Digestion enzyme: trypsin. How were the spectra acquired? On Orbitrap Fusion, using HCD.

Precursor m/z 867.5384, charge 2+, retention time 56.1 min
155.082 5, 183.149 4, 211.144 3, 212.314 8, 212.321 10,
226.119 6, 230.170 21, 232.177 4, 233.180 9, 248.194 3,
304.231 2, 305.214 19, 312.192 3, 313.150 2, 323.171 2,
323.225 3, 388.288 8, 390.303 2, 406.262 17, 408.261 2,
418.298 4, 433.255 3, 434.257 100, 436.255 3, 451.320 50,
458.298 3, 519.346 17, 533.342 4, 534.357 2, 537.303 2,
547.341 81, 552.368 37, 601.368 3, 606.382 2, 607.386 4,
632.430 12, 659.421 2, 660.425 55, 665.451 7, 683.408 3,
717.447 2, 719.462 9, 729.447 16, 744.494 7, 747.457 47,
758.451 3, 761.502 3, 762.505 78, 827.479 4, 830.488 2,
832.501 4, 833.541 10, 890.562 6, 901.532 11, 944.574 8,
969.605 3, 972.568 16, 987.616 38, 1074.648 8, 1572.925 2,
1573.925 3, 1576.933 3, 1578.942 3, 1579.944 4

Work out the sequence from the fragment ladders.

Neutral precursor mass: 1733.062 Da, from m/z 867.5384 at charge 2+.

y series | from C-terminus | start H2O + H+ (19.018):
y1 451.320: +432.302 = K(+304.21)
y2 552.368: +101.048 = T
y3 665.451: +113.083 = L/I
y4 762.505: +97.054 = P
y5 833.541: +71.036 = A
y6 890.562: +57.021 = G
y7 987.616: +97.054 = P
y8 1074.648: +87.032 = S
From: last y ion; to: whole peptide (MH+); difference: 659.42 = residues left unassigned

The b series is read from the N-terminus and starts from a proton (1.007):
b1 434.257: +433.250 = E with the terminal +304.21
b2 547.341: +113.084 = L/I
b3 660.425: +113.084 = L/I
b4 747.457: +87.032 = S
b6 901.532: +154.075 = tentatively G + P, order unknown
b7 972.568: +71.036 = A

Match: [TMTpro]-ELLSPGAPLTK[TMTpro], calculated mass 1733.058 Da. The mass differences alone cannot distinguish L from I.

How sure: high
Fragment matches: {"155.082": "int PG", "183.149": "int PL-CO", "211.144": "int PL", "226.119": "int PGA", "305.214": "whole tag", "312.192": "int PLT", "313.150": "int SPGA", "323.171": "int PGAP", "406.262": "a1", "434.257": "b1", "436.255": "int PGAPL", "451.320": "y1", "519.346": "a2", "534.357": "y2-H2O", "537.303": "int PGAPLT", "547.341": "b2", "552.368": "y2", "632.430": "a3", "660.425": "b3", "665.451": "y3", "719.462": "a4", "729.447": "b4-H2O", "744.494": "y4-H2O", "747.457": "b4", "762.505": "y4", "833.541": "y5", "890.562": "y6", "901.532": "b6", "944.574": "a7", "969.605": "y7-H2O", "972.568": "b7", "987.616": "y7", "1074.648": "y8"}